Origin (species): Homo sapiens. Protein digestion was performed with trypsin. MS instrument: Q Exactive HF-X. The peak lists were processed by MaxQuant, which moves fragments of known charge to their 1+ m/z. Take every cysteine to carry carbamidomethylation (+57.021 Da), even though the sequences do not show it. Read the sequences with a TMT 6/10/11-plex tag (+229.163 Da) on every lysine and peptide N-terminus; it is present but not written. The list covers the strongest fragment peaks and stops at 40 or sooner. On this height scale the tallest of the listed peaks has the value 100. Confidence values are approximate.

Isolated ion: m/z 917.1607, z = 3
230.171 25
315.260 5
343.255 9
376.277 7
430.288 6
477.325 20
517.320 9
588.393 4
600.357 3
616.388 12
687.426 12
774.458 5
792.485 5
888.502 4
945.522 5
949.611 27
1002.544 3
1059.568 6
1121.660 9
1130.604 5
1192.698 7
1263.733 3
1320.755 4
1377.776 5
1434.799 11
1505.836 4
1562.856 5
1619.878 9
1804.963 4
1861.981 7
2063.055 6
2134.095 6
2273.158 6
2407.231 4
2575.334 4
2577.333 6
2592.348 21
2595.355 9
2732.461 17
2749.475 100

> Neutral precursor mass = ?
Take the m/z, subtract 1.00728, multiply what remains by 3, and you get 2748.460 Da.

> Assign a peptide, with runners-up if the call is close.
LSSVASNGGGAGGAGGGAAGDKDTK
Confidence: high

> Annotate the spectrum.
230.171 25 whole tag
315.260 5 a1
343.255 9 b1
376.277 7 y1
430.288 6 b2
477.325 20 y2
517.320 9 b3
588.393 4 a4
600.357 3 ?
616.388 12 b4
687.426 12 b5
774.458 5 b6
792.485 5 ?
888.502 4 b7
945.522 5 b8
949.611 27 y4
1002.544 3 b9
1059.568 6 b10
1121.660 9 y6
1130.604 5 b11
1192.698 7 y7
1263.733 3 y8
1320.755 4 y9
1377.776 5 y10
1434.799 11 y11
1505.836 4 y12
1562.856 5 y13
1619.878 9 y14
1804.963 4 y17
1861.981 7 y18
2063.055 6 y20
2134.095 6 y21
2273.158 6 b23
2407.231 4 y24
2575.334 4 ?
2577.333 6 ?
2592.348 21 ?
2595.355 9 ?
2732.461 17 ?
2749.475 100 prec

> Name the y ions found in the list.
y1, y2, y4, y6, y7, y8, y9, y10, y11, y12, y13, y14, y17, y18, y20, y21 and y24.